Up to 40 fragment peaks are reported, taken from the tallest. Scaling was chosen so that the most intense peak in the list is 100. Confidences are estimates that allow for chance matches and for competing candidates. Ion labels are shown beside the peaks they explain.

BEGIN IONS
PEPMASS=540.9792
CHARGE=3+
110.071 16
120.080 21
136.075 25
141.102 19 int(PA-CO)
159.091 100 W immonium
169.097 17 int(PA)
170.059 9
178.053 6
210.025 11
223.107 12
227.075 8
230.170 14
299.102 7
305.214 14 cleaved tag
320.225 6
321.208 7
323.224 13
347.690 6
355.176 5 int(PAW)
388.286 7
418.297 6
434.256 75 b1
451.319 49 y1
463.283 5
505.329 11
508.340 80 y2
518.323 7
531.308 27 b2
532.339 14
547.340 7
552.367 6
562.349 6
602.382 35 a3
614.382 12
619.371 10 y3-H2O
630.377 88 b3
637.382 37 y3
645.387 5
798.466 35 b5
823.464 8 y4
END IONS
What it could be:
1. (tmtpro)-EPVPAWEGK(tmtpro) (0.99)
Molecular formula: C63[13C]14H119N13[15N]4O20 | Precursor error: -0.7 ppm | Share of listed intensity explained: 71% | Bond coverage: 7 of 8 | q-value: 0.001 | Measured neutral mass: 1619.916 Da | Order not fixed by the main ion series: P4-A5

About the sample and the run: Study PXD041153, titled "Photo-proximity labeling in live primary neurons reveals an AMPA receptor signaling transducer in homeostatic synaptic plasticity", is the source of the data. Organism(s): Rattus norvegicus. Sample conditions: material: primary neurons. The protease here was trypsin. Spectra were acquired on Orbitrap Exploris 480. Where isotope peaks gave a fragment's charge, it was converted to its singly charged m/z.